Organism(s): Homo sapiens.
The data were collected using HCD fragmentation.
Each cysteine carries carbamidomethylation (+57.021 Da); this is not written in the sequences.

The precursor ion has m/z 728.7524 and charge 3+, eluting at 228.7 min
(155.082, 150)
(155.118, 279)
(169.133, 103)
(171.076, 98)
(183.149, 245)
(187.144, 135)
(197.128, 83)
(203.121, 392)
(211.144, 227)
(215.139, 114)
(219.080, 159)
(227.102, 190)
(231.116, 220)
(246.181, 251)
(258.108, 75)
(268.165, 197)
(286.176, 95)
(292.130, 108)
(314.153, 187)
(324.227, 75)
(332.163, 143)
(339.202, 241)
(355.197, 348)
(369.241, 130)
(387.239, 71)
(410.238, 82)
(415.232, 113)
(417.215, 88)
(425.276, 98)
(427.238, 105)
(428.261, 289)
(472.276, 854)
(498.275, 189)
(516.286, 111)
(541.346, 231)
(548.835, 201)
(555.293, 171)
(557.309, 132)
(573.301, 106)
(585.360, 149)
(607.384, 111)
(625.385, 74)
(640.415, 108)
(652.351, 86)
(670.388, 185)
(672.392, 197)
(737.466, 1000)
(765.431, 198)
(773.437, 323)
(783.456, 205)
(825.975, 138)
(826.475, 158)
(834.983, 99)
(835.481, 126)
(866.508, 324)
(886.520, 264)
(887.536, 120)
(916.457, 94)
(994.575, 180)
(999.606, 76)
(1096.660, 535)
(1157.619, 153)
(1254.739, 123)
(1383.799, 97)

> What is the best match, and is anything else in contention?
VMTIAPGLFGTPLLTSLPEKV (near certain, 99%)

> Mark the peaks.
155.082 -> int(PG) | 183.149 -> int(PL-28) | 187.144 -> int(TI-28) | 197.128 -> int(TI-18) | 203.121 -> a2 | 211.144 -> int(PL) | 215.139 -> int(TI) | 227.102 -> int(PE) | 231.116 -> b2 | 246.181 -> y2 | 268.165 -> int(PGL) | 286.176 -> int(TIA) | 314.153 -> b3-18 | 324.227 -> int(PLL) | 332.163 -> b3 | 339.202 -> int(IAPG) | 355.197 -> int(PEK) | 415.232 -> int(PGLF) | 417.215 -> int(MTIA) | 425.276 -> int(TPLL) | 427.238 -> b4-18 | 472.276 -> y4 | 498.275 -> b5-18 | 516.286 -> b5 | 548.835 -> y10(2+) | 573.301 -> int(PGLFGT) | 585.360 -> y5 | 652.351 -> b7-18 | 672.392 -> y6 | 765.431 -> b8-18 | 773.437 -> y7 | 825.975 -> y16-18(2+) | 826.475 -> y16-17(2+) | 834.983 -> y16(2+) | 835.481 -> y16(2+) isotope | 886.520 -> y8 | 999.606 -> y9 | 1096.660 -> y10 | 1254.739 -> y12 | 1383.799 -> y13-18